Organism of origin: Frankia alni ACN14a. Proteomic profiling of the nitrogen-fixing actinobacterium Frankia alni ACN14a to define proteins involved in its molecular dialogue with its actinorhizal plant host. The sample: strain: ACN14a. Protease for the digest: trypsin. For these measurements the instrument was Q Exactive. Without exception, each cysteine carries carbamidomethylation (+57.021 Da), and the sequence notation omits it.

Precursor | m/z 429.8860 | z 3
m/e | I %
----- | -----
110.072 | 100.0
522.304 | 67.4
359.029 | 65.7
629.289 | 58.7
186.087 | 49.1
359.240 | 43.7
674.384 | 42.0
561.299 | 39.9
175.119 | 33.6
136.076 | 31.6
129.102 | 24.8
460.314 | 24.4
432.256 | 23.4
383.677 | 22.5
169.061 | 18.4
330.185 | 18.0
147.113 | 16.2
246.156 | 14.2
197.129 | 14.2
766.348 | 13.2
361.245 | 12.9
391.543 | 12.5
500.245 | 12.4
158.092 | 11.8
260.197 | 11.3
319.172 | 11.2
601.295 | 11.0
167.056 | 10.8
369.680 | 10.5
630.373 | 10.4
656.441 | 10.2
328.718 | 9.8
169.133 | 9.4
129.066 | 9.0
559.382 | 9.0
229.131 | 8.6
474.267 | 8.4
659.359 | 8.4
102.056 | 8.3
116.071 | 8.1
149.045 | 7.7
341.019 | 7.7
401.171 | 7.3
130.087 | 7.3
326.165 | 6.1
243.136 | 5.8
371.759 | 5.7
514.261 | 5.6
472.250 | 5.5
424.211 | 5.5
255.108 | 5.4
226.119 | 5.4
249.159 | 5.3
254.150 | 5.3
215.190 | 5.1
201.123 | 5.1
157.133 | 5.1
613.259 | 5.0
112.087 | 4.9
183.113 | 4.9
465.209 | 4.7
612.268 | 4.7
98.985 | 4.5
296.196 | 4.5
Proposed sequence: DREVEHYLAR - 0.99
PTMs: none
Formula: C55H86N18O18
Calculated mass: 1286.6367 Da
Precursor mass error: -0.4 ppm
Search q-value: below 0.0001
Organism: Frankia alni
What each peak is: 102.056 imm(E), 110.072 imm(H), 112.087 imm(R-NH3), 136.076 imm(Y), 158.092 y1-NH3, 175.119 y1, 229.131 y2-NH3, 246.156 y2, 255.108 b2-NH3, 330.185 y5++, 359.240 y3, 383.677 b6++, 391.543 y9+++, 424.211 precursor-NH3+++, 465.209 b7++, 472.250 a4, 500.245 b4, 514.261 internal-REVE, 522.304 y4, 601.295 a5, 612.268 b5-NH3, 629.289 b5, 659.359 y5, 766.348 b6